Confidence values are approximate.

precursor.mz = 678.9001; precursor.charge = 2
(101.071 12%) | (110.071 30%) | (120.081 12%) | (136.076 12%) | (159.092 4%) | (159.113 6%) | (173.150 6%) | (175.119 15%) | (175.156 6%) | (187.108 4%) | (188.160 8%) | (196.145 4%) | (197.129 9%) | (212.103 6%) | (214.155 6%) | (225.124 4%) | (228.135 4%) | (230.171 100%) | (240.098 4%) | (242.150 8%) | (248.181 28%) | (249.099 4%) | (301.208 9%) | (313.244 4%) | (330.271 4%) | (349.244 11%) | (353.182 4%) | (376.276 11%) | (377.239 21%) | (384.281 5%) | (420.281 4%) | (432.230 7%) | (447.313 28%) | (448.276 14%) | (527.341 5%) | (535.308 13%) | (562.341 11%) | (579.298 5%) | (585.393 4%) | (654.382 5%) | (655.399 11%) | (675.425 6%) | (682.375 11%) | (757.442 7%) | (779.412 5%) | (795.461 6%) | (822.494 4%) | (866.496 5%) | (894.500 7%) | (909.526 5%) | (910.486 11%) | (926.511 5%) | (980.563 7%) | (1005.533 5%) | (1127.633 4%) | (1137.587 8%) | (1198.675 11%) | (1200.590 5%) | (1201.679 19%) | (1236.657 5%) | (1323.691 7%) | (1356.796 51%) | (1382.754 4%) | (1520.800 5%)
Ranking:
1. [TMT6plex]-FASLFDAK[TMT6plex]: 0.90
2. [TMT6plex]-FASFLDAK[TMT6plex]: 0.10
Chemical formula: C59[13C]8H103N11[15N]2O16
Monoisotopic mass: 1355.7855 Da
Intensity explained: 46%
Cleavages seen: 6 of 7
Order not shown by the fragments: L4-F5
Fragment ions for the leading candidate:
(101.071 12%) = unassigned | (110.071 30%) = unassigned | (120.081 12%) = Imm-F | (136.076 12%) = unassigned | (159.092 4%) = unassigned | (159.113 6%) = unassigned | (173.150 6%) = unassigned | (175.119 15%) = unassigned | (175.156 6%) = unassigned | (187.108 4%) = unassigned | (188.160 8%) = unassigned | (196.145 4%) = unassigned | (197.129 9%) = unassigned | (212.103 6%) = unassigned | (214.155 6%) = unassigned | (225.124 4%) = unassigned | (228.135 4%) = unassigned | (230.171 100%) = tag ion | (240.098 4%) = unassigned | (242.150 8%) = unassigned | (248.181 28%) = unassigned | (249.099 4%) = unassigned | (301.208 9%) = unassigned | (313.244 4%) = unassigned | (330.271 4%) = unassigned | (349.244 11%) = a_1 | (353.182 4%) = unassigned | (376.276 11%) = y_1 | (377.239 21%) = b_1 | (384.281 5%) = unassigned | (420.281 4%) = a_2 | (432.230 7%) = unassigned | (447.313 28%) = y_2 | (448.276 14%) = b_2 | (527.341 5%) = unassigned | (535.308 13%) = b_3 | (562.341 11%) = y_3 | (579.298 5%) = unassigned | (585.393 4%) = unassigned | (654.382 5%) = unassigned | (655.399 11%) = unassigned | (675.425 6%) = unassigned | (682.375 11%) = unassigned | (757.442 7%) = unassigned | (779.412 5%) = unassigned | (795.461 6%) = b_5 | (822.494 4%) = y_5 | (866.496 5%) = unassigned | (894.500 7%) = unassigned | (909.526 5%) = y_6 | (910.486 11%) = b_6 | (926.511 5%) = unassigned | (980.563 7%) = y_7 | (1005.533 5%) = unassigned | (1127.633 4%) = unassigned | (1137.587 8%) = unassigned | (1198.675 11%) = unassigned | (1200.590 5%) = unassigned | (1201.679 19%) = unassigned | (1236.657 5%) = unassigned | (1323.691 7%) = unassigned | (1356.796 51%) = parent | (1382.754 4%) = unassigned | (1520.800 5%) = unassigned

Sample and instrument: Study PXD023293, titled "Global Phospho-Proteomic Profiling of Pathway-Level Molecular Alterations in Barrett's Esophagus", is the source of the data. Organism(s): Homo sapiens. Sample conditions: material: esophageal biopsy; multiplexed: Barrett's esophagus, paired adjacent normal and non-Barrett's control biopsies. Digestion protease: trypsin. The instrument used was Q Exactive HF-X. The peak lists were processed by MaxQuant, which moves fragments of known charge to their 1+ m/z.